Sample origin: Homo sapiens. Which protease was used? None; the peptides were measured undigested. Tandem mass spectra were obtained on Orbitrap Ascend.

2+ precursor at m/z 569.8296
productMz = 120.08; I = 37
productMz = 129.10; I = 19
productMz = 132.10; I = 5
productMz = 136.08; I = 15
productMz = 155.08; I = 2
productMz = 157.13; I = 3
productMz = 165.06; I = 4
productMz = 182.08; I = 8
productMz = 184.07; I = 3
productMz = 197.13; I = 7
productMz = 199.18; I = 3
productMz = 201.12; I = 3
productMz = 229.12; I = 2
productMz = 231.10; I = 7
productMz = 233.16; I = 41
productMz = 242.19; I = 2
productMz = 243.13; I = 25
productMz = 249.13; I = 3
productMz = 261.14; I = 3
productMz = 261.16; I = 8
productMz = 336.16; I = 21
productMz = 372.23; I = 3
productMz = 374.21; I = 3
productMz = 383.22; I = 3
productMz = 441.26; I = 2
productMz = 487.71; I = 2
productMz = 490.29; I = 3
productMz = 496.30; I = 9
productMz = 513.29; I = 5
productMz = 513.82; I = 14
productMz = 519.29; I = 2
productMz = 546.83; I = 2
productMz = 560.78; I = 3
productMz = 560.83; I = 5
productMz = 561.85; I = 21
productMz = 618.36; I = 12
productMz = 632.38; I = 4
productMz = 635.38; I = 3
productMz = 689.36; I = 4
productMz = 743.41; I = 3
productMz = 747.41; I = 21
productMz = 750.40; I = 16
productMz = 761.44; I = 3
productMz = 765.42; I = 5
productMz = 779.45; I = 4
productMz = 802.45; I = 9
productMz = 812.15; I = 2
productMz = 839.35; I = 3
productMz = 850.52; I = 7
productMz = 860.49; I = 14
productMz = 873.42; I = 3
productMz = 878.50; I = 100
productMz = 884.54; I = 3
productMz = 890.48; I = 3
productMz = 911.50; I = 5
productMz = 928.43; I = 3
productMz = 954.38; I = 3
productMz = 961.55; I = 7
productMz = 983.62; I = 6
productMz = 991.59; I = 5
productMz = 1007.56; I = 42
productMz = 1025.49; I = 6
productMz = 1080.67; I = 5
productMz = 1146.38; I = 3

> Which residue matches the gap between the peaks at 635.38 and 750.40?
The two peaks differ by 115.02; this matches aspartate (D), residue mass 115.03.

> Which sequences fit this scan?
FLKDKFVEI
Estimated confidence: 0.99

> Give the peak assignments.
b7 878.50
b8 1007.56
a2 233.16
imm F 120.08
y2-H2O 243.13
y6 750.40
b7-H2O 860.49
y8²⁺ 496.30
b2 261.16
a7 850.52
prec-H2O²⁺ 560.83
y1 132.10
y8 991.59
b6 779.45
b5 632.38
b6-H2O 761.44
internal VE-CO 201.12
b3-NH3 372.23
y2 261.14
y5 635.38
internal KDKF 519.29
internal LK 242.19
internal VE 229.12

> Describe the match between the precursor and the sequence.
The m/z calculates to 569.8290, so the error is +1.1 ppm.

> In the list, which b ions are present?
b2, b5, b6, b7 and b8.

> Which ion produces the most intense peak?
The ion at m/z 878.50 is b7, corresponding to the first 7 residues (FLKDKFV), charge 1+.

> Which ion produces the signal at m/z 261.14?
m/z 261.14, ion y2, the last 2 residues (EI), charge 1+.